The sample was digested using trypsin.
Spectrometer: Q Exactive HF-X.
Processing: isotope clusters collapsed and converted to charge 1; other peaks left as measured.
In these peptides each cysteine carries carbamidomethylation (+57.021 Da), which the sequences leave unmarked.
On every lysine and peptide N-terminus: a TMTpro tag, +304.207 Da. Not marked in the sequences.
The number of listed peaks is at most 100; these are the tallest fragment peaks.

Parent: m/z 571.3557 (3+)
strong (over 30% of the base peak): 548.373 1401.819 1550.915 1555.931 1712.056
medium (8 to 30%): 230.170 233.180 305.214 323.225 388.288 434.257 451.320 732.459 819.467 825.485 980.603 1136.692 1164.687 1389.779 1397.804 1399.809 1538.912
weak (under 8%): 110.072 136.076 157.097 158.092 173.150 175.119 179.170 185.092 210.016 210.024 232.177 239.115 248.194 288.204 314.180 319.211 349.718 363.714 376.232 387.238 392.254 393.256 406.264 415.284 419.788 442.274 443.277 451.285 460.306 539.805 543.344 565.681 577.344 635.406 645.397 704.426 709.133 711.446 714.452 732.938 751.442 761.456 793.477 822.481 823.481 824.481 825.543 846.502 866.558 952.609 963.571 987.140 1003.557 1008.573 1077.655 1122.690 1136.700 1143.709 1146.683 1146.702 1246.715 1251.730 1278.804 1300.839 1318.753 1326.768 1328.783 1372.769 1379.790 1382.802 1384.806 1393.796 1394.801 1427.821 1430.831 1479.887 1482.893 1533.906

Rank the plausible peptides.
{"EKNPSPK": "99%"}

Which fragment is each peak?
451.320 = y1, 548.373 = y2, 635.406 = y3, 732.459 = y4, 846.502 = y5, 1278.804 = y6, 434.257 = b1, 866.558 = b2, 980.603 = b3, 1077.655 = b4, 1164.687 = b5, 714.452 = y4-H2O, 963.571 = b3-NH3, 1146.683 = b5-H2O, 406.264 = a1, 952.609 = a3, 1136.692 = a5, 565.681 = prec-NH3³⁺, 1712.056 = prec, 305.214 = tag ion

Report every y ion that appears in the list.
y1, y2, y3, y4, y5 and y6.